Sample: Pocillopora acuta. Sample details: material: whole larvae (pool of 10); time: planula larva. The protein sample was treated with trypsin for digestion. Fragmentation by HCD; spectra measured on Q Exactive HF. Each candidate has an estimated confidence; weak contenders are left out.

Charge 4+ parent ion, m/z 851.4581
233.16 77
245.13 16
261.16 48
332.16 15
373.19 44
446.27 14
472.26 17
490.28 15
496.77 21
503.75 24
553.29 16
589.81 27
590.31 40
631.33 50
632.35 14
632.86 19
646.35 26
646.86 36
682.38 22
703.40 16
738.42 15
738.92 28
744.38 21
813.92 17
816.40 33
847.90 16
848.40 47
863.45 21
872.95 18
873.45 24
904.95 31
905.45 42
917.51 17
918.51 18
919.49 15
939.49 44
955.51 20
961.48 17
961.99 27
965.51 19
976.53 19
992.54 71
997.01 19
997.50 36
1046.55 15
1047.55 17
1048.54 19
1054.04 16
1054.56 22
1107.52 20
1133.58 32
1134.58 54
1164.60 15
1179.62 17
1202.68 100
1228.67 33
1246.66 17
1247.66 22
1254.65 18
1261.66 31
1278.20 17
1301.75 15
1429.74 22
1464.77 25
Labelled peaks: y9 992.54 | y9²⁺ 496.77 | y11 +PL 1202.68 | y12 +V 1301.75 | y23²⁺ 1228.67 | y24²⁺ +V 1278.20 | y27³⁺ +PFQ 976.53 | b2 +FL 261.16 | a2 233.16 | QPF internal 373.19 | PFQV internal 472.26
Proposed sequence: FLSQPFQVAEVFTGHDGKLVPLPDTISGFKK (prob. 0.90)
Mods: none; Elemental formula: C160H244N38O44; Backbone bonds with an ion: 7 of 30; Stretches of unproven order: F1-L2, S3-Q4, P5-Q7, A9-L19, P21-L22, P23-K31